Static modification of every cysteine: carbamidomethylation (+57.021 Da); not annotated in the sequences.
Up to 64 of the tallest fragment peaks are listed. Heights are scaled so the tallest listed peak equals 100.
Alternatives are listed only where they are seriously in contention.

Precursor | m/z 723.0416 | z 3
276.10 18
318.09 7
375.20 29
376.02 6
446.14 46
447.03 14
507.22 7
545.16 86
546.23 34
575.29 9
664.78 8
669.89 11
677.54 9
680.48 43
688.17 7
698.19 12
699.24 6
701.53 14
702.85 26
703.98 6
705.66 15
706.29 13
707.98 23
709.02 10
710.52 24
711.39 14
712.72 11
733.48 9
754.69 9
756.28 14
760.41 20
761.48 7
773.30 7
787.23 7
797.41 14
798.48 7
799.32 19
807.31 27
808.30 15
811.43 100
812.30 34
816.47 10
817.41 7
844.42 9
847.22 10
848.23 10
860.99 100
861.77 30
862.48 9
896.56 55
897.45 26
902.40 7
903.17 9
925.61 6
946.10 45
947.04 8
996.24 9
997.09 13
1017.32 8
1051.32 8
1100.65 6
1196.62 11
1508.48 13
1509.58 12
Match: GFIQVYVDQVDEDIVAVTR isolated at M+1
Confidence: 0.70
Close rivals: GFIQ[Deamidated]VYVDQVDEDIVAVTR, probability 0.20
Assignments (top candidate): 276.10 (y2) | 318.09 (b3) | 375.20 (y3) | 376.02 (y3 isotope) | 446.14 (y4 or b4) | 545.16 (b5 or y5) | 575.29 (b10 2+) | 680.48 (y12 2+) | 688.17 (b12-H2O 2+) | 754.69 (b13 2+) | 756.28 (y7-NH3) | 773.30 (y7) | 807.31 (b7) | 808.30 (b7 isotope) | 811.43 (y14 2+ or b14 2+) | 860.99 (y15 2+ or b15 2+) | 896.56 (b16 2+) | 902.40 (y8) | 946.10 (b17 2+) | 996.24 (b18 2+) | 1017.32 (y9) | 1508.48 (b13) | 1509.58 (b13 isotope)

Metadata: The proteins were cleaved with trypsin. Fragmented using CID. Low-resolution MS/MS; allow 0.5 m/z on fragment masses.